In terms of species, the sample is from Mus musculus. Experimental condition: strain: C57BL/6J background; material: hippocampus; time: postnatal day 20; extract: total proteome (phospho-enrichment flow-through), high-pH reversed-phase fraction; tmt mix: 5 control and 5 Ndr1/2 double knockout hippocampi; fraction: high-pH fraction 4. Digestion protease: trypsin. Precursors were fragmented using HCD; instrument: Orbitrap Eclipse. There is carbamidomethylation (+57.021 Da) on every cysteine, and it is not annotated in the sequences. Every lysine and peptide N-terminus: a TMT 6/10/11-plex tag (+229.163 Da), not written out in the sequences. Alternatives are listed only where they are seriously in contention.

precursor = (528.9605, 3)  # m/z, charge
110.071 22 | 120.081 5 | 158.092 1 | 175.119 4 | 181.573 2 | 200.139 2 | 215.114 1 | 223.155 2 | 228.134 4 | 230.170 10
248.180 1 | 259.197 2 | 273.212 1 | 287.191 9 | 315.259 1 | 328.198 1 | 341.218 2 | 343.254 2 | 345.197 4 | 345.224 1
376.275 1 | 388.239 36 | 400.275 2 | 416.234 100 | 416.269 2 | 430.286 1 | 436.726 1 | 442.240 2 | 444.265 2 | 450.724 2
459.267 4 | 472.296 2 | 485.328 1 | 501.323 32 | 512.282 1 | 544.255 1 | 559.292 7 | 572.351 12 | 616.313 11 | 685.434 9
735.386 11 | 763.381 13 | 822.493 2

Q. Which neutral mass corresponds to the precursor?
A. Subtract 1.00728 from the m/z and multiply the result by 3: 1583.860 Da.

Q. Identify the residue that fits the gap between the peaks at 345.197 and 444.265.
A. The separation is 99.068, consistent with valine (V) at residue mass 99.068.

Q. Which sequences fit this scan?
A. DVDGFHIINIGR, confident

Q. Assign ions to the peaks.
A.
110.07 → imm. H
120.08 → imm. F
158.09 → y1-NH3
175.12 → y1
215.11 → y2-NH3
230.17 → whole tag
328.20 → y3-NH3
341.22 → internal IIN
345.20 → b1
345.22 → y3
416.27 → a2
442.24 → y4-NH3
444.27 → b2
450.72 → b6²⁺
459.27 → y4
559.29 → b3
572.35 → y5
616.31 → b4
685.43 → y6
735.39 → a5
763.38 → b5
822.49 → y7

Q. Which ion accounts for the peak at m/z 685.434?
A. The ion observed at m/z 685.434 is y6. It represents the last 6 residues (IINIGR), charge 1+.

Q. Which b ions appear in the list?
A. b1, b2, b3, b4, b5 and b6.